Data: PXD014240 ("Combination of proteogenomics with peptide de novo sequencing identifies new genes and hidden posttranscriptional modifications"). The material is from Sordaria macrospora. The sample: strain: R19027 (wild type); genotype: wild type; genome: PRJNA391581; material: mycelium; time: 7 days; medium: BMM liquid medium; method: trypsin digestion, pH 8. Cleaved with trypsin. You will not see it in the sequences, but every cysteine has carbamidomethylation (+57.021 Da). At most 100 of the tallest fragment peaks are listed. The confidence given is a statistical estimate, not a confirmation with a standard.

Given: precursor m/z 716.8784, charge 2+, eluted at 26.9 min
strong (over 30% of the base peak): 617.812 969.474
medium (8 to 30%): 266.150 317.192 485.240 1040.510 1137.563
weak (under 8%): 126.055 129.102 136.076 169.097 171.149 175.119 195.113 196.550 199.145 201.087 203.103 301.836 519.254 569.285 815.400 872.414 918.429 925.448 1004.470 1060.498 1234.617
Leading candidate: VVPPAPGPQASDAAR
Match confidence: 0.99
Formula: C62H101N19O20 | Precursor mass error: -3.3 ppm | Share of listed intensity explained: 90% | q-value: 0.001 | Protein match: Ysc84 actin-binding domain-containing protein (SMACR_08560, A0A8S9A4L9) | Organism: Sordaria macrospora | Observed mass: 1431.742 Da | Specificity: one end was not made by the enzyme
Peak assignments:
169.10  int(PA)
171.15  a2
175.12  y1
195.11  int(PP)
199.15  b2
266.15  int(PPA)
317.19  y3
485.24  y10^2
519.25  y5
569.29  y12^2
617.81  y13^2
815.40  y8
872.41  y9
969.47  y10
1040.51  y11
1137.56  y12
1234.62  y13